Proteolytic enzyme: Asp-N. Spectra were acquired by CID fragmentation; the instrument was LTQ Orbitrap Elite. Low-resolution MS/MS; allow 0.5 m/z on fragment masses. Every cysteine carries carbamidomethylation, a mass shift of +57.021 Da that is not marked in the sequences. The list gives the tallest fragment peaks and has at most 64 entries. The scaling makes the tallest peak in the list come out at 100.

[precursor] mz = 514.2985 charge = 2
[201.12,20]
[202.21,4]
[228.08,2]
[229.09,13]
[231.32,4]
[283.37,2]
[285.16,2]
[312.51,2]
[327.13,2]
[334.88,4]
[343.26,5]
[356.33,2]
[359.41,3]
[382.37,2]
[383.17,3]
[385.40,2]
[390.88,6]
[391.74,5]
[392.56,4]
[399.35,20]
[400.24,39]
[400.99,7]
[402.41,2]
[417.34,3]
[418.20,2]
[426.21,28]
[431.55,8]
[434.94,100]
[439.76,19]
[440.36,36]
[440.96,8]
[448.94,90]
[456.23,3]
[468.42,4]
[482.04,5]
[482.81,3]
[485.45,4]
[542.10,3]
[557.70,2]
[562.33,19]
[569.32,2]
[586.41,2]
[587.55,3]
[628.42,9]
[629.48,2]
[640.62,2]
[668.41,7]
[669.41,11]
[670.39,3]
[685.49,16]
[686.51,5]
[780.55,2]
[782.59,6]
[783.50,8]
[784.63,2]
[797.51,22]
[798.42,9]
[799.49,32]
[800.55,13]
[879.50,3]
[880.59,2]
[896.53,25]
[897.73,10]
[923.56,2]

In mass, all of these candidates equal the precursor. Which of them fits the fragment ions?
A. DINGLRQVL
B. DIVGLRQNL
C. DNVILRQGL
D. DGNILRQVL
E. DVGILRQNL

Candidate A. b and y ions matched: 14 for A, 8 for B, 6 for C, 10 for D and 5 for E.

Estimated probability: 0.99
Peaks accounted for: 448.94: b_8²⁺ | 400.24: b_4 | 799.49: y_7 | 896.53: b_8 | 797.51: b_7 | 201.12: a_2 | 399.35: b_7²⁺ | 685.49: y_6 | 229.09: b_2 | 800.55: y_7+i | 669.41: b_6 | 897.73: b_8+i | 628.42: y_5 | 798.42: b_7+i | 668.41: y_6-NH3 | 686.51: y_6+i | 231.32: y_2 | 383.17: b_4-NH3 | 879.50: b_8-NH3 | 670.39: b_6+i | 359.41: y_3 | 629.48: y_5+i | 880.59: b_8-NH3+i